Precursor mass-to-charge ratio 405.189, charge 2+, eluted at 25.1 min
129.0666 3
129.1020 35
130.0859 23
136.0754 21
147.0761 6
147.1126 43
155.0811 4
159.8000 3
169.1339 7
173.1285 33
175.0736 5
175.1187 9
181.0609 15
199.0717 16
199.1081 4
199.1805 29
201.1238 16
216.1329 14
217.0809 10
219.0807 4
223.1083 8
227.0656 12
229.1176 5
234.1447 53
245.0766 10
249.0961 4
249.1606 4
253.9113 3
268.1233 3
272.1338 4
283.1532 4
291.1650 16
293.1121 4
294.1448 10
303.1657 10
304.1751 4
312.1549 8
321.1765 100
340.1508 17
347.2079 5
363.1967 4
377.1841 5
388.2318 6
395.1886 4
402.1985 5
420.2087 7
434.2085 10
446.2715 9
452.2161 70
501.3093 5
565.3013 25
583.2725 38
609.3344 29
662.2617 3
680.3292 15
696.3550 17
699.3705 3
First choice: EDLMSSK
Probability: 99%
Competing matches: -
Monoisotopic mass: 808.3637 Da; Explained intensity: 57%; Backbone bonds with an ion: 6 of 6; Peptide ends: one end was not made by the enzyme; Residues whose order the peaks leave open: none
Ions assigned:
y3+: 321.1765
y4+: 452.2161
y2+: 234.1447
y1+: 147.1126
y1-H2O+: 129.1020
y5+: 565.3013
y1-NH3+: 130.0859
b3-H2O+: 340.1508
int. DL-CO: 201.1238
y6+: 680.3292
y2-H2O+: 216.1329
b2-H2O+: 227.0656
y4-H2O+: 434.2085
b2+: 245.0766
y3-H2O+: 303.1657
a2+: 217.0809
int. DL: 229.1176
y5++: 283.1532
int. MS: 219.0807

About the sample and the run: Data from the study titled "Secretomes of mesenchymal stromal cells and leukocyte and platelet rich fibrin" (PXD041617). Source species: Homo sapiens. Cleaved with trypsin. MS instrument: LTQ Orbitrap Elite | fragmentation: HCD.